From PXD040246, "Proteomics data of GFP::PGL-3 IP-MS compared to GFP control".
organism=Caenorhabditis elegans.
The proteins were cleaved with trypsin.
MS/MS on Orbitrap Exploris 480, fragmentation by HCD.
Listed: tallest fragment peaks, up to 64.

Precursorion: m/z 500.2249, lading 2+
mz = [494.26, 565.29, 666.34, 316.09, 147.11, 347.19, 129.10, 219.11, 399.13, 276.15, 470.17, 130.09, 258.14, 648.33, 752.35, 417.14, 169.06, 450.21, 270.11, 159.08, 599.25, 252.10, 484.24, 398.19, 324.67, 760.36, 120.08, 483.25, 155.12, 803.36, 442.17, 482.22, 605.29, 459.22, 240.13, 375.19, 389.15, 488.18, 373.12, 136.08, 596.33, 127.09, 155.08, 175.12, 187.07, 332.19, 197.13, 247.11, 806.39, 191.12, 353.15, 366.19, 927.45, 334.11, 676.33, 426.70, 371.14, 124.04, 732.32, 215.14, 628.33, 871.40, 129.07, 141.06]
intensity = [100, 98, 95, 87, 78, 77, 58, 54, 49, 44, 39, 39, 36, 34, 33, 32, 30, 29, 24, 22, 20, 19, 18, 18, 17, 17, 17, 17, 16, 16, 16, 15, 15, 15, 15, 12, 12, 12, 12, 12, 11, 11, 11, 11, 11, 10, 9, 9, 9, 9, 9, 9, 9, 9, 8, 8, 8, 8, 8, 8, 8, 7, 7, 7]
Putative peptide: EGM[+15.9949]TAFAEK
ID confidence: high
Modified residues: oxidation on M3
Elemental formula: C42H66N10O16S
Monoisotopic mass: 998.4379 Da
Cleavages seen: 7 of 8
Species: Caenorhabditis elegans
Stretches of unproven order: E1-G2
Ion assignments:
| m/z | ion |
|---|---|
| 120.08 | immonium F |
| 129.10 | y1-H2O |
| 130.09 | y1-NH3 |
| 147.11 | y1 |
| 159.08 | a2 |
| 169.06 | b2-H2O |
| 187.07 | b2 |
| 258.14 | y2-H2O |
| 270.11 | b3-CH4SO |
| 276.15 | y2 |
| 316.09 | b3-H2O |
| 324.67 | y6-H2O++ |
| 334.11 | b3 |
| 347.19 | y3 |
| 398.19 | y7-H2O++ |
| 417.14 | b4-H2O |
| 426.70 | y8-H2O++ |
| 488.18 | b5-H2O |
| 494.26 | y4 |
| 565.29 | y5 |
| 648.33 | y6-H2O |
| 666.34 | y6 |